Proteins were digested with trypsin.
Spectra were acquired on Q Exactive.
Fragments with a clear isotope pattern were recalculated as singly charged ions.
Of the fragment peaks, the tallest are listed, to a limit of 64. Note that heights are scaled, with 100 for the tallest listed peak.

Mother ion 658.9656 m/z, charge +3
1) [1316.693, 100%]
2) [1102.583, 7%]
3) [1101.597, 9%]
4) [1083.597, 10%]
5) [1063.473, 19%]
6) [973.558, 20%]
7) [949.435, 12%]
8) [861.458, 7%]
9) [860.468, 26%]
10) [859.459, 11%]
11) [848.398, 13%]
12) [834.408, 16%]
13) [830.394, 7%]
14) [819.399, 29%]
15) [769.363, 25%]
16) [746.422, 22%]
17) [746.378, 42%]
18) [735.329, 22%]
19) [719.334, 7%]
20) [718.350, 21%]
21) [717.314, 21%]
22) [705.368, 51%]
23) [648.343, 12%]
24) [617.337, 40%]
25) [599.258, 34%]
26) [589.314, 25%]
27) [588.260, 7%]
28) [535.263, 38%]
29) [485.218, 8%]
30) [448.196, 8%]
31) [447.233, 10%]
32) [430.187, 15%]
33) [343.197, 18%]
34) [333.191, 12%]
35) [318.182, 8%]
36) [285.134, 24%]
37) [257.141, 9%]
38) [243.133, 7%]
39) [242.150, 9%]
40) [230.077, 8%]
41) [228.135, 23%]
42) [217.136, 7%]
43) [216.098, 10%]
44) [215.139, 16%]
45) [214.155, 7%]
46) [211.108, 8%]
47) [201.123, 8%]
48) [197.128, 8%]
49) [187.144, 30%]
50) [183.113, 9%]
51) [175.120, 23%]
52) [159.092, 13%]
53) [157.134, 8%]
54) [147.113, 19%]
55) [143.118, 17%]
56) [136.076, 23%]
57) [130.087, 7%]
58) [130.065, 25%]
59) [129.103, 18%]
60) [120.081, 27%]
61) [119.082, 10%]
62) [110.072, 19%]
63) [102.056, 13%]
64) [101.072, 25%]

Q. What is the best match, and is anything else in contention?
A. HFYWTLNDEGINYM(+15.99)R [99%]

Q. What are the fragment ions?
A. E immonium = 102.056, H immonium = 110.072, F immonium = 120.081, Y immonium = 136.076, W immonium = 159.092, y1 = 175.120, a2 = 257.141, b2 = 285.134, b3-H2O = 430.187, b3 = 448.196, y3 = 485.218, y4-CH4SO = 535.263, y4 = 599.258, y5-CH4SO = 648.343, y6-CH4SO = 705.368, b5-H2O = 717.314, b5 = 735.329, y6 = 769.363, b6-H2O = 830.394, y7-CH4SO = 834.408, b6 = 848.398, y8-CH4SO = 949.435, y9-CH4SO = 1063.473

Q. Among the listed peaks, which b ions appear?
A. b2, b3, b5 and b6.

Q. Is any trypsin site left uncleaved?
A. None were missed.

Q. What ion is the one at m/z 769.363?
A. The signal at m/z 769.363 is annotated y6: the last 6 residues (GINYMR), charge 1+.

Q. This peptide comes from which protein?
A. 40S ribosomal protein S10, putative (Tb10.70.1690, Q38B67), residues 117 to 131; it is shared, with other genes numbering 1.